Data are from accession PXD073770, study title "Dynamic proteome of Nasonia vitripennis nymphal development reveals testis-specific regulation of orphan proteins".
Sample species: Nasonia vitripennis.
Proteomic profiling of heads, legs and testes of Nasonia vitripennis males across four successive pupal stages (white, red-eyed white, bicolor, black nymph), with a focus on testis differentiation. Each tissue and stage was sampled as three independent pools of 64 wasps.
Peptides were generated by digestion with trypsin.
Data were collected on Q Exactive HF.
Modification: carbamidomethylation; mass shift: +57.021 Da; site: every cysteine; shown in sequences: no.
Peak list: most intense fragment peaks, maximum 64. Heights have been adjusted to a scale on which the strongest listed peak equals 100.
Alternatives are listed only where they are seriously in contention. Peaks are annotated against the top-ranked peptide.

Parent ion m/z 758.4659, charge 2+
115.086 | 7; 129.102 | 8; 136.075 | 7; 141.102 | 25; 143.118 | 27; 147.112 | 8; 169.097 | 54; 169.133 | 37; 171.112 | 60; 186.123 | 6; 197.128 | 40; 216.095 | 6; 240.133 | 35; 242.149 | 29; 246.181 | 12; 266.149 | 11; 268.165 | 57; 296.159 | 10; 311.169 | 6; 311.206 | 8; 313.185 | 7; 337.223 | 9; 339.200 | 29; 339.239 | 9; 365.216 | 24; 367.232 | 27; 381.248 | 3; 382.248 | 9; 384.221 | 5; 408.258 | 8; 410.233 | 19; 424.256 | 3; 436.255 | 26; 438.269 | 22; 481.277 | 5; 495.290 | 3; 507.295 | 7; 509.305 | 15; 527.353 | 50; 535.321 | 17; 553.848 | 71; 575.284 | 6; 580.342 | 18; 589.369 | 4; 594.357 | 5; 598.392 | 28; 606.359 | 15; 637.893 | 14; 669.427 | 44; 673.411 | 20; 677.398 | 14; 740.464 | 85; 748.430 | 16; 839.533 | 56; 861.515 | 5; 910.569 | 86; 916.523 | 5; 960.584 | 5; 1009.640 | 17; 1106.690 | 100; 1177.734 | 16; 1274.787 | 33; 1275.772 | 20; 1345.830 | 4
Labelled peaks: 129.10 -> y1-H2O; 141.10 -> int(AP-CO); 143.12 -> a2; 147.11 -> y1; 169.10 -> int(AP); 169.13 -> int(PV-CO); 171.11 -> b2; 197.13 -> int(PV); 240.13 -> int(APA); 242.15 -> b3; 246.18 -> y2; 266.15 -> int(PAP); 268.17 -> int(VAP); 311.17 -> int(AAAP); 311.21 -> a4; 313.19 -> int(AVAA); 339.20 -> b4; 365.22 -> int(PAPV); 367.23 -> int(PVAV); 381.25 -> int(PAIV); 436.26 -> int(PAPVA); 438.27 -> int(PVAVA); 507.30 -> b6; 509.31 -> int(PVAVAA); 527.35 -> y5; 535.32 -> int(PAPVAV); 553.85 -> y12^2+; 589.37 -> y13^2+; 598.39 -> y6; 606.36 -> b7; 637.89 -> y14^2+; 669.43 -> y7; 673.41 -> y15^2+; 677.40 -> b8; 740.46 -> y8; 839.53 -> y9; 910.57 -> y10; 1009.64 -> y11; 1106.69 -> y12; 1177.73 -> y13; 1274.79 -> y14
Match: AVAPAPVAVAAAPAIVK
Certainty: 99%
Chemical formula: C71H122N18O18 | Calculated mass: 1514.9184 Da | Precursor error: -0.8 ppm | Matched intensity: 87% | Source protein: Uncharacterized protein (100122638, A0A7M7QGX3) | Location: 150-166 | Species: Nasonia vitripennis